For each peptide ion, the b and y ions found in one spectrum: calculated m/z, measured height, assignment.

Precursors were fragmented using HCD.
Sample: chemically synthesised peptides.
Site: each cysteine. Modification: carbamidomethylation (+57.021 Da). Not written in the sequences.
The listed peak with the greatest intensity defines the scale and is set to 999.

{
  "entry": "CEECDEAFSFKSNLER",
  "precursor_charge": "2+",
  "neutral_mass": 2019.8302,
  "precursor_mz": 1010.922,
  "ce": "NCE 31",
  "peaks": [[175.119,428,"y_1"],[290.081,793,"b_2"],[417.246,78,"y_3"],[419.123,629,"b_3"],[618.321,559,"y_5"],[664.336,83,"y_11²⁺"],[694.181,141,"b_5"],[746.416,402,"y_6"],[823.223,100,"b_6"],[866.386,101,"y_14²⁺"],[893.484,291,"y_7"],[930.907,81,"y_15²⁺"],[980.516,999,"y_8"],[1127.584,581,"y_9"],[1198.621,595,"y_10"],[1327.664,323,"y_11"],[1442.691,256,"y_12"]]
}

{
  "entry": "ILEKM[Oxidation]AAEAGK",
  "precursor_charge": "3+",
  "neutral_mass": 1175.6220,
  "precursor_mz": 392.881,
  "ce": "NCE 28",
  "peaks": [[147.113,553,"y_1"],[204.134,162,"y_2"],[227.175,121,"b_2"],[275.171,268,"y_3"],[404.214,127,"y_4"],[411.213,348,"y_8²⁺"],[475.734,544,"y_9²⁺"],[532.276,999,"y_10²⁺"],[546.288,252,"y_6"],[693.324,291,"y_7"],[821.419,118,"y_8"]]
}

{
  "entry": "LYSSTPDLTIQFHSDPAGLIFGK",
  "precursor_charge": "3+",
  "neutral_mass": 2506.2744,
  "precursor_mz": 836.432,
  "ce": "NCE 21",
  "peaks": [[147.113,6,"y_1"],[204.134,14,"y_2"],[277.155,571,"b_2"],[351.203,37,"y_3"],[364.187,237,"b_3"],[451.219,27,"b_4"],[464.287,17,"y_4"],[552.266,158,"b_5"],[571.304,9,"y_11²⁺"],[644.838,8,"y_12²⁺"],[708.867,17,"y_13²⁺"],[765.409,29,"y_14²⁺"],[802.482,64,"y_8"],[815.933,53,"y_15²⁺"],[853.407,9,"b_15²⁺"],[872.475,34,"y_16²⁺"],[877.430,8,"b_8"],[929.989,18,"y_17²⁺"],[978.515,999,"y_18²⁺"],[1004.541,20,"y_10"],[1029.039,126,"y_19²⁺"],[1072.555,185,"y_20²⁺"],[1116.071,703,"y_21²⁺"],[1141.600,13,"y_11"],[1197.602,44,"y_22²⁺"],[1416.727,7,"y_13"]]
}

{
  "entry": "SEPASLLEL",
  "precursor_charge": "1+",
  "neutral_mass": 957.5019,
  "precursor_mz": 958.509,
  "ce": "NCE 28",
  "peaks": [[217.082,59,"b_2"],[261.145,63,"y_2"],[314.135,59,"b_3"],[374.229,62,"y_3"],[385.172,114,"b_4"],[472.204,189,"b_5"],[487.313,66,"y_4"],[574.345,56,"y_5"],[585.288,451,"b_6"],[698.372,526,"b_7"],[742.435,999,"y_7"],[827.415,193,"b_8"]]
}

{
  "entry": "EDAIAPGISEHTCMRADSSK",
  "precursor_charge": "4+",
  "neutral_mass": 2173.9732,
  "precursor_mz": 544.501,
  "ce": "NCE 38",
  "peaks": [[147.113,813,"y_1"],[234.145,211,"y_2"],[245.077,451,"b_2"],[316.114,313,"b_3"],[321.177,387,"y_3"],[470.203,49,"y_12³⁺"],[528.234,100,"y_9²⁺"],[559.256,646,"y_15³⁺"],[596.763,450,"y_10²⁺"],[661.285,78,"y_11²⁺"],[704.801,999,"y_12²⁺"],[761.343,98,"y_13²⁺"],[789.854,912,"y_14²⁺"],[794.383,76,"y_7"],[838.380,400,"y_15²⁺"],[954.413,272,"y_8"],[1055.461,549,"y_9"],[1192.520,176,"y_10"],[1408.594,63,"y_12"]]
}

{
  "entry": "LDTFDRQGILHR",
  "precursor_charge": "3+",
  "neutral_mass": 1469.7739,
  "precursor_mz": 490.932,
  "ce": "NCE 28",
  "peaks": [[156.593,4,"y_2²⁺"],[175.119,92,"y_1"],[213.135,15,"y_3²⁺"],[229.118,210,"b_2"],[269.677,8,"y_4²⁺"],[298.187,8,"y_5²⁺"],[312.178,35,"y_2"],[330.166,24,"b_3"],[425.262,103,"y_3"],[440.267,109,"y_7²⁺"],[467.225,10,"b_8²⁺"],[477.234,6,"b_4"],[497.781,132,"y_8²⁺"],[523.767,4,"b_9²⁺"],[538.346,15,"y_4"],[571.315,245,"y_9²⁺"],[595.367,34,"y_5"],[621.839,999,"y_10²⁺"],[648.838,7,"b_11²⁺"],[679.352,830,"y_11²⁺"],[723.426,21,"y_6"],[748.362,3,"b_6"],[933.442,18,"b_8"],[1046.526,9,"b_9"]]
}

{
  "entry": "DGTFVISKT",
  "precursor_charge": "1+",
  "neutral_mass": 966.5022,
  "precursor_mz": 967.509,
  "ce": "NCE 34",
  "peaks": [[173.056,21,"b_2"],[248.160,274,"y_2"],[274.103,930,"b_3"],[335.193,381,"y_3"],[421.172,999,"b_4"],[448.277,316,"y_4"],[520.240,859,"b_5"],[547.345,101,"y_5"],[633.324,94,"b_6"],[694.413,29,"y_6"],[720.356,38,"b_7"],[795.461,7,"y_7"],[848.451,13,"b_8"],[852.483,32,"y_8"]]
}

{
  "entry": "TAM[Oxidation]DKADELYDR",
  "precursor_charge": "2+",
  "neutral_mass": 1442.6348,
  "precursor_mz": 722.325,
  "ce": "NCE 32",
  "peaks": [[173.092,278,"b_2"],[175.119,589,"y_1"],[290.146,101,"y_2"],[435.154,108,"b_4"],[453.209,139,"y_3"],[505.251,259,"y_8²⁺"],[562.765,83,"y_9²⁺"],[566.293,134,"y_4"],[634.286,57,"b_6"],[636.282,467,"y_10²⁺"],[671.801,239,"y_11²⁺"],[695.336,358,"y_5"],[810.363,520,"y_6"],[881.400,999,"y_7"],[1009.495,385,"y_8"],[1124.522,396,"y_9"]]
}

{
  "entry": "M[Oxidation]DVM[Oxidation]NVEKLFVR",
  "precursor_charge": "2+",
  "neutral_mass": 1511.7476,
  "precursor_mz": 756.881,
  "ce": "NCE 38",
  "peaks": [[175.119,839,"y_1"],[263.070,999,"b_2"],[274.187,214,"y_2"],[362.138,807,"b_3"],[396.242,66,"y_6²⁺"],[421.256,471,"y_3"],[502.798,88,"y_8²⁺"],[509.173,90,"b_4"],[534.340,507,"y_4"],[576.316,181,"y_9²⁺"],[625.850,214,"y_10²⁺"],[662.435,596,"y_5"],[722.285,77,"b_6"],[791.477,904,"y_6"],[890.546,583,"y_7"],[1004.589,909,"y_8"],[1151.624,103,"y_9"]]
}

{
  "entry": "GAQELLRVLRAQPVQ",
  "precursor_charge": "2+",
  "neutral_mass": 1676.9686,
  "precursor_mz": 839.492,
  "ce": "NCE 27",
  "peaks": [[147.076,454,"y_1"],[246.145,50,"y_2"],[257.124,87,"b_3"],[343.198,999,"y_3"],[386.167,124,"b_4"],[471.256,186,"y_4"],[499.251,76,"b_5"],[542.293,59,"y_5"],[568.849,268,"b_10²⁺"],[590.370,85,"y_10²⁺"],[604.367,91,"b_11²⁺"],[612.335,91,"b_6"],[646.912,688,"y_11²⁺"],[668.396,680,"b_12²⁺"],[698.394,150,"y_6"],[716.923,48,"b_13²⁺"],[766.457,999,"b_14²⁺"],[775.462,960,"y_13²⁺"],[811.478,248,"y_7"],[867.505,61,"b_8"],[910.547,204,"y_8"],[980.589,146,"b_9"]]
}

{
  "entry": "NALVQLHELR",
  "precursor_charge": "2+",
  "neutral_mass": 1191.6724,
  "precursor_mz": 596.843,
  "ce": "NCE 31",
  "peaks": [[175.119,94,"y_1"],[186.087,425,"b_2"],[288.203,199,"y_2"],[299.171,719,"b_3"],[334.198,10,"y_5²⁺"],[398.240,165,"b_4"],[417.246,141,"y_3"],[447.761,169,"y_7²⁺"],[504.303,290,"y_8²⁺"],[526.298,34,"b_5"],[539.822,89,"y_9²⁺"],[554.305,429,"y_4"],[639.382,36,"b_6"],[667.389,418,"y_5"],[776.441,23,"b_7"],[795.447,947,"y_6"],[894.516,999,"y_7"],[905.484,66,"b_8"],[1007.600,375,"y_8"],[1018.568,10,"b_9"],[1078.637,9,"y_9"]]
}